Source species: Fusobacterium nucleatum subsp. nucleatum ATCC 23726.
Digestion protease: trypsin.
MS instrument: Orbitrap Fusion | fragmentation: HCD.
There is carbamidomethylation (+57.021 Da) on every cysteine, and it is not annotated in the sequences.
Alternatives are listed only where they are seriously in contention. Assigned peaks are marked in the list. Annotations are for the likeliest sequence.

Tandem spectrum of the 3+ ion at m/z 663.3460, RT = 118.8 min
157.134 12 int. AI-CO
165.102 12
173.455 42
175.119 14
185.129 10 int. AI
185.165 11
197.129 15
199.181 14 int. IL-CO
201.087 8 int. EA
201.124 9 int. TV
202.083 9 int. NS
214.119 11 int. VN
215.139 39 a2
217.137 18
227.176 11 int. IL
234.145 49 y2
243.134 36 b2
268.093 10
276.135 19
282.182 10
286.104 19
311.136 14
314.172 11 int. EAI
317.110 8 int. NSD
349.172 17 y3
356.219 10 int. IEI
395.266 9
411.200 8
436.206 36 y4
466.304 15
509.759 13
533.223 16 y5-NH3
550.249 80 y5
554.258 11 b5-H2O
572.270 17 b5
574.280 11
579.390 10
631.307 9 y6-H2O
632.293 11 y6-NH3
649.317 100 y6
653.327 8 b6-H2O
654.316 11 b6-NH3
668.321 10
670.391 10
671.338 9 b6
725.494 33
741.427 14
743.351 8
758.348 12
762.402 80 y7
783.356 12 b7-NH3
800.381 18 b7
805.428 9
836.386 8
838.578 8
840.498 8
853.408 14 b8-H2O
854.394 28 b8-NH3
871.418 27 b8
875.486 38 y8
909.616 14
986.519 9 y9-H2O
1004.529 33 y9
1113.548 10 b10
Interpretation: LENNTVEAIEILVNSDSK - near certain, 99%
PTMs: none
Calculated mass: 1987.0110 Da
Mass error: +2.6 ppm
Matched intensity: 68%
Bond coverage: 13 of 17
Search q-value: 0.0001
Protein: Trk system potassium uptake protein TrkA (trkA, D5RB08)
Taxon: Fusobacterium nucleatum
Neutral mass: 1987.016 Da
Order not shown by the fragments: L1-E2, N3-T5, S17-K18